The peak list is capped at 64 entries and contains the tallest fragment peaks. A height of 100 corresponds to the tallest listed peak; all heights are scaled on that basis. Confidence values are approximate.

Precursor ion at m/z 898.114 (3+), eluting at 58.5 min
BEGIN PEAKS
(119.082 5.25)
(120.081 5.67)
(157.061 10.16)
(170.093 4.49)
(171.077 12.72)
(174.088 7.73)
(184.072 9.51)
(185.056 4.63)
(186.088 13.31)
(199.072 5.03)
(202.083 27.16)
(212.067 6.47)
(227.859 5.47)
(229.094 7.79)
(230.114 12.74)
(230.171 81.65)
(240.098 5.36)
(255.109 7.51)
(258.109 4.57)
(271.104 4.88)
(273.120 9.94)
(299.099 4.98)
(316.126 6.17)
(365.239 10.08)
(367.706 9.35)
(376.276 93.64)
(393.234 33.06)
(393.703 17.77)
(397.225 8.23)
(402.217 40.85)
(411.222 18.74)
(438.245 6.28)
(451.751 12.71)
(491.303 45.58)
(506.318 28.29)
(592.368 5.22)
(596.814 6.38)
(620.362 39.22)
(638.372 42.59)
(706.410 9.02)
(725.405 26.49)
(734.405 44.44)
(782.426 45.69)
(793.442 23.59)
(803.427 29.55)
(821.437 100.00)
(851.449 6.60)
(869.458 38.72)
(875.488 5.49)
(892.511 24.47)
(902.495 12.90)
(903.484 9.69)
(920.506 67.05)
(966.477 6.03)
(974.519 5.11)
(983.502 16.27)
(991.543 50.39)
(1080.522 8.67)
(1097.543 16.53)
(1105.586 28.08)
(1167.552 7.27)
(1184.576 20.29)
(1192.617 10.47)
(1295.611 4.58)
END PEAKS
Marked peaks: {"y1": 376.276, "y2": 491.303, "y3": 638.372, "y4": 725.405, "y5": 782.426, "y6": 869.458, "y7": 983.502, "y8": 1097.543, "y9": 1184.576, "b1": 393.234, "b2": 506.318, "b3": 620.362, "b4": 734.405, "b5": 821.437, "b6": 920.506, "b7": 991.543, "b8": 1105.586, "b9": 1192.617, "y6-18": 851.449, "y7-17": 966.477, "y8-17": 1080.522, "y9-17": 1167.552, "y10-17": 1295.611, "b5-18": 803.427, "b6-18": 902.495, "b6-17": 903.484, "b7-17": 974.519, "a1": 365.239, "a3": 592.368, "a4": 706.410, "a5": 793.442, "a6": 892.511, "internal NS-28": 174.088, "internal NS-18": 184.072, "internal AN": 186.088, "internal NS": 202.083, "internal NN": 229.094, "internal TQ": 230.114, "internal ANS-18": 255.109, "internal ANS": 273.120, "internal NNS": 316.126, "imm F": 120.081, "intact tag": 230.171}
Matches:
#1 (+229.16)-YLNNSVANSSTQSNNSGSFDK(+229.16) | 99%
Molecular formula: C107[13C]8H180N30[15N]2O42
Calculated monoisotopic mass: 2691.3142 Da
Intensity explained: 85%
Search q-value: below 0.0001
Protein match: Protein claret segregational (ncd, P20480)
Position in protein: 680-700
Observed mass: 2691.320 Da
Stretches of unproven order: S10-Q12

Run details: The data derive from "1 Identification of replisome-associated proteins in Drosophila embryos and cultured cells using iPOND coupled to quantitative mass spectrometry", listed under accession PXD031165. Origin (species): Drosophila melanogaster. Sample conditions: extract: iPOND streptavidin pull-down of EdU-labelled nascent chromatin; multiplexed conditions: EdU pulse and thymidine chase replicates. Proteins were cut into peptides with trypsin. Fragmentation technique: HCD.